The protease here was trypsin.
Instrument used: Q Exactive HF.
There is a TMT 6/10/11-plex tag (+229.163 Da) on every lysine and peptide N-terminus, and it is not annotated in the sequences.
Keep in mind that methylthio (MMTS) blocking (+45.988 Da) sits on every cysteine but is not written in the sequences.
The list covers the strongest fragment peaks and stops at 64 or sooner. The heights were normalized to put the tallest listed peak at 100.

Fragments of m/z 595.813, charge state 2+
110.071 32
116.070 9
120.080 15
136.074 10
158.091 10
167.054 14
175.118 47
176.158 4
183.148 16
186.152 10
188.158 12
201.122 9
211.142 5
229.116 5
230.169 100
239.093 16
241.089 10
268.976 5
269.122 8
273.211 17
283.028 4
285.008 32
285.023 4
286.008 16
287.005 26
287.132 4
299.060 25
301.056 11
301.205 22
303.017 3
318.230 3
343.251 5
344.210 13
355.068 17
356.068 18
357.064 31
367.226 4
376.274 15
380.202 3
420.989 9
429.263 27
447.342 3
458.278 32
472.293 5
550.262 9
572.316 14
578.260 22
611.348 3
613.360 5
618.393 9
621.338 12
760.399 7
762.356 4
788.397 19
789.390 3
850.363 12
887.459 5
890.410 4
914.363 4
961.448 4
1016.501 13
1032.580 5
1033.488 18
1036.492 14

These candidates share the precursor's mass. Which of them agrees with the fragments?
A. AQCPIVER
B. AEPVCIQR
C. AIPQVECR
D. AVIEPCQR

Pick A, AQCPIVER. Matched b and y ions stand at 10 for A, 4 for B, 4 for C and 4 for D.

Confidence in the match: 99%
Labelled peaks:
- y1+, 175.118
- y5+, 613.360
- y6+, 762.356
- y7+, 890.410
- b1+, 301.205
- b2+, 429.263
- b3+, 578.260
- b5+, 788.397
- b6+, 887.459
- b7+, 1016.501
- y1-NH3+, 158.091
- y2-NH3+, 287.132
- a1+, 273.211
- a3+, 550.262
- a5+, 760.399
- whole tag, 230.169